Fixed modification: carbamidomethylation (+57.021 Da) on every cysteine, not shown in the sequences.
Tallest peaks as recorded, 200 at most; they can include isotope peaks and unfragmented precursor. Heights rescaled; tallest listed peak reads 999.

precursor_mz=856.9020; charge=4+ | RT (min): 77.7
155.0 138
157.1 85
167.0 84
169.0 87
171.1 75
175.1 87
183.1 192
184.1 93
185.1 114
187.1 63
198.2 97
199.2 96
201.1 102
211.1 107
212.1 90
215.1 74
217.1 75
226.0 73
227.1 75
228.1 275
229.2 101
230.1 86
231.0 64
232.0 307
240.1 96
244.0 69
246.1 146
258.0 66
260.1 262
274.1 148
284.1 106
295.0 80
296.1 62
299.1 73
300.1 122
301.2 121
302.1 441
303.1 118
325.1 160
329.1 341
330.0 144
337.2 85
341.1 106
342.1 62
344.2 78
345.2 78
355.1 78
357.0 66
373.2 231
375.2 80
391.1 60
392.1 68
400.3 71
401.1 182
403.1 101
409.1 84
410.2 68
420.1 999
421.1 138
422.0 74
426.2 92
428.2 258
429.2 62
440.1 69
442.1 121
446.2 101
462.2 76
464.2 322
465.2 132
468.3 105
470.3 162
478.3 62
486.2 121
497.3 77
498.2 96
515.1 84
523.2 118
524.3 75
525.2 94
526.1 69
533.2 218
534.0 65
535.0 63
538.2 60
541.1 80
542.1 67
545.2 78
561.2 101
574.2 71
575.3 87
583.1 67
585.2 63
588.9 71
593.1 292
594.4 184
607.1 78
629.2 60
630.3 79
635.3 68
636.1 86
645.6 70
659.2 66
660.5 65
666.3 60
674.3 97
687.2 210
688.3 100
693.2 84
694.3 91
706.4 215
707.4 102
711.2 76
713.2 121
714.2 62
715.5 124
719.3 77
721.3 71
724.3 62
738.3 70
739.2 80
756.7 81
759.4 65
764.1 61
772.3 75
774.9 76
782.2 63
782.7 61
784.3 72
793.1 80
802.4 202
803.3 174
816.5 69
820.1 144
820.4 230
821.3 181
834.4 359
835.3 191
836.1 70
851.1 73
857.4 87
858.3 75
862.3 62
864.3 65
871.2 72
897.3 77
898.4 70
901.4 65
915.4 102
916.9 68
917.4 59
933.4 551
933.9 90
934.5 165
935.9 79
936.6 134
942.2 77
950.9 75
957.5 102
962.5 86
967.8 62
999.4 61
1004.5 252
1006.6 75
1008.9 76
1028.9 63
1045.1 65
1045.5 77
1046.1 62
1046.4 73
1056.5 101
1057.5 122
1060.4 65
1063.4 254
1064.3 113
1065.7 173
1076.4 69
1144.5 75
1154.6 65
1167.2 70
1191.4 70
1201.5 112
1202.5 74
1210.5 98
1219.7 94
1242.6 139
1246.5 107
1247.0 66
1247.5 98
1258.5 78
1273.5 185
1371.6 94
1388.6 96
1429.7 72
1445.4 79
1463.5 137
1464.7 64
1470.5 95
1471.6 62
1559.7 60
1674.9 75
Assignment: CVCLPGFVPSDKPNYCTPLNTALNLEKDSD
Certainty: 90%
Modified residues: only the fixed ones; Theoretical neutral mass: 3423.5785 Da; Cleavages seen: 13 of 29; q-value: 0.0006; Observed mass: 3423.579 Da; Cleavage: one end was not made by the enzyme
Interpreted peaks: a_2 (232.0) | b_2 (260.1) | a_3 (392.1) | b_3 (420.1) | b_3 M+1 (421.1) | y_4-H2O (446.2) | y_4 (464.2) | y_4 M+1 (465.2) | b_4 (533.2) | b_4 M+1 (534.0) | y_5 (593.1) | b_5 (630.3) | b_6 (687.2) | y_13++ (715.5) | y_7-H2O (802.4) | y_7 (820.4) | b_7 (834.4) | b_7 M+1 (835.3) | y_8-H2O or b_8-H2O (915.4) | y_8 or b_8 (933.4) | y_9 (1004.5) | y_20++ (1154.6) | y_11-H2O (1201.5) | y_11-H2O M+1 (1202.5) | y_11 (1219.7) | y_22++ or b_22++ (1246.5) | y_13 (1429.7)

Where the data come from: Protease used: trypsin. Fragmentation | HCD. Fragment tolerance: 0.5 m/z.